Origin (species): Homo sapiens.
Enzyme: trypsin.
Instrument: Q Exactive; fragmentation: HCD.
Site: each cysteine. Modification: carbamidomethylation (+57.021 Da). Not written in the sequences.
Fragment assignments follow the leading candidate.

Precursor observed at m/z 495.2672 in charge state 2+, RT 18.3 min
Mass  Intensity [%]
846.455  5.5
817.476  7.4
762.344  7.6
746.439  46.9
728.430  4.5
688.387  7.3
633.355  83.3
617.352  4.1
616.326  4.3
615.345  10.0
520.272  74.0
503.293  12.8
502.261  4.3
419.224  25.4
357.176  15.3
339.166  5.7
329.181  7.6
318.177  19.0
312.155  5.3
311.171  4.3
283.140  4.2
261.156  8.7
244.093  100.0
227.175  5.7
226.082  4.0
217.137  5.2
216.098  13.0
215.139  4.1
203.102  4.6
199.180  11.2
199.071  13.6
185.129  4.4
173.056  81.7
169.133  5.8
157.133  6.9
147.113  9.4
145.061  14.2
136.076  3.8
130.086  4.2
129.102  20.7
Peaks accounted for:
y1-H2O 129.102
y1-NH3 130.086
a2 145.061
y1 147.113
int. AL-CO 157.133
b2 173.056
int. AL 185.129
int. LL-CO 199.180
int. TT 203.102
int. LT 215.139
a3 216.098
b3-H2O 226.082
int. LL 227.175
b3 244.093
y2 261.156
y3 318.177
a4 329.181
b4-H2O 339.166
b4 357.176
y4 419.224
y5-H2O 502.261
y5 520.272
y6-H2O 615.345
y6-NH3 616.326
y6 633.355
y7-H2O 728.430
y7 746.439
y8 817.476
Proposed peptides: {"DGALLTTGNK": "99%"}
Formula: C41H72N12O16 | Monoisotopic mass: 988.5189 Da | Error: +0.9 ppm | Bond coverage: 8 of 9 | Source protein: Obscurin (OBSCN, Q5VST9) | Protein positions: 6144-6153 | Measured neutral mass: 988.520 Da